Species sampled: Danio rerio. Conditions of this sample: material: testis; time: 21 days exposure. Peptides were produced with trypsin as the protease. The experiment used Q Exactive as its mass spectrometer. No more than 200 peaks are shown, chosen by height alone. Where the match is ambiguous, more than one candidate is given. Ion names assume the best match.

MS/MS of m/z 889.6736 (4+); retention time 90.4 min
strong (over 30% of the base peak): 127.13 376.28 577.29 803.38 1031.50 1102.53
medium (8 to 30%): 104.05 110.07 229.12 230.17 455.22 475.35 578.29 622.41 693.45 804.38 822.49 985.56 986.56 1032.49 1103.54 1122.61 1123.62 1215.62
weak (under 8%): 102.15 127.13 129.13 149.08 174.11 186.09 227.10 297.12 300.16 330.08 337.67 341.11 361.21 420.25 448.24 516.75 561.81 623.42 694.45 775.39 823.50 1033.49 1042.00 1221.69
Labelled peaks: 376.28 y1 +K(+229.16) | 475.35 y2 +V | 622.41 y3 +F | 693.45 y4 +A | 822.49 y5 +E | 985.56 y6 +Y | 1122.61 y7 +H | 561.81 y7(2+) | 1221.69 y8 +V | 361.21 b1 +(+229.16)-M | 448.24 b2 +S | 577.29 b3 +E | 803.38 b5 +PE | 1031.50 b7 +ID | 1102.53 b8 +A | 1215.62 b9 +L | 420.25 a2 | 775.39 a5 | 186.09 int(QG) | 227.10 int(EP) | 229.12 int(ID) | 300.16 int(IDA) | 455.22 int(PEID) | 104.05 immonium M | 110.07 immonium H | 230.17 intact tag | 127.13 reporter | 127.13 reporter | 129.13 reporter | 578.29 b3 M+1 | 623.42 y3 M+1 | 694.45 y4 M+1 | 804.38 b5 M+1 | 823.50 y5 M+1 | 986.56 y6 M+1 | 1032.49 b7 M+1 | 1033.49 b7 M+2 | 1103.54 b8 M+1 | 1123.62 y7 M+1
Likeliest peptide: (+229.16)-MSEPEIDALMQGQEDENGMVHYEAFVK(+229.16) [99%]
Formula: C148[13C]8H241N35[15N]2O51S3; Error: -3.4 ppm; Share of listed intensity explained: 95%; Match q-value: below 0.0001; From protein: Fast skeletal muscle myosin light polypeptide 3 (mylz3, Q9I8U7); Location: 120-146; Species: Danio rerio; Order not fixed by the main ion series: P4-E5, I6-D7, M10-M19